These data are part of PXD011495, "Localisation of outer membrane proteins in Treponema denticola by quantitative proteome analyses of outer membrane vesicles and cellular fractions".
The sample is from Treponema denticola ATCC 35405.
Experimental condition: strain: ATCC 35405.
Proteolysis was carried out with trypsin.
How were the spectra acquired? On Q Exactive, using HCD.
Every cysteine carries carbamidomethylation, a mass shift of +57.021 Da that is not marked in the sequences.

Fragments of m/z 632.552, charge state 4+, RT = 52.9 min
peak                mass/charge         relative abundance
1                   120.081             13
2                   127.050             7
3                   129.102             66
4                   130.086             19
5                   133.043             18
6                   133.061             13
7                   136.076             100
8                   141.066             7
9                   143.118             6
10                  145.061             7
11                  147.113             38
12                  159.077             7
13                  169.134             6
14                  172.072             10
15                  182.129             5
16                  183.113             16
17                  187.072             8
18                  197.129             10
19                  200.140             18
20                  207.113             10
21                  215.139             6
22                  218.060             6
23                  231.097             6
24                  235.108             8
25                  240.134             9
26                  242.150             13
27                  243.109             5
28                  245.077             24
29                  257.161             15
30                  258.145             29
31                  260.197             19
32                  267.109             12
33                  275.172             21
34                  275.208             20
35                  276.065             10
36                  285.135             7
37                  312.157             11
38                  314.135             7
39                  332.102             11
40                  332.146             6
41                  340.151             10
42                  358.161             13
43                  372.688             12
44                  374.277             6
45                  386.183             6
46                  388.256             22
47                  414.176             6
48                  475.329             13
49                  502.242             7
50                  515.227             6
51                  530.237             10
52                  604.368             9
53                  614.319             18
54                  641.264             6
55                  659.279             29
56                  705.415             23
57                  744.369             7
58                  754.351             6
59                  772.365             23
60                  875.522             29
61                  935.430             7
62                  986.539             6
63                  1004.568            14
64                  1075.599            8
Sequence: GSTFHEIYADCGNAEGLTETVKK [confident]
Modified residues: only the fixed ones; Molecular formula: C108H167N29O39S; Calculated monoisotopic mass: 2526.1697 Da; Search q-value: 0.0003; Taxon: Treponema denticola; Measured neutral mass: 2526.179 Da; Stretches of unproven order: G1-S2, T3-H5, A9-C11, G12-N13, G16-L17
Fragment matches: y1 at 147.113, y2 at 275.208, y3 at 374.277, y4 at 475.329, y5 at 604.368, y6 at 705.415, y8 at 875.522, y9 at 1004.568, y10 at 1075.599, b2 at 145.061, b5 at 530.237, b6 at 659.279, b7 at 772.365, b8 at 935.430, b11(2+) at 641.264, y1-H2O at 129.102, y1-NH3 at 130.086, b2-H2O at 127.050, b7-H2O at 754.351, a5 at 502.242, a7 at 744.369, internal-AD-CO at 159.077, internal-GN at 172.072, internal-AD at 187.072, internal-LT-H2O at 197.129, internal-YA-CO at 207.113, internal-LT at 215.139, internal-CG at 218.060, internal-TE at 231.097, internal-YA at 235.108, internal-GNA at 243.109, internal-HE at 267.109, internal-DC at 276.065, internal-FH at 285.135, internal-TET-H2O at 314.135, internal-CGN at 332.102, internal-TET at 332.146, internal-TFH at 386.183, internal-FHE at 414.176, internal-TFHE at 515.227, Imm-F at 120.081, Imm-C(cam) at 133.043, Imm-Y at 136.076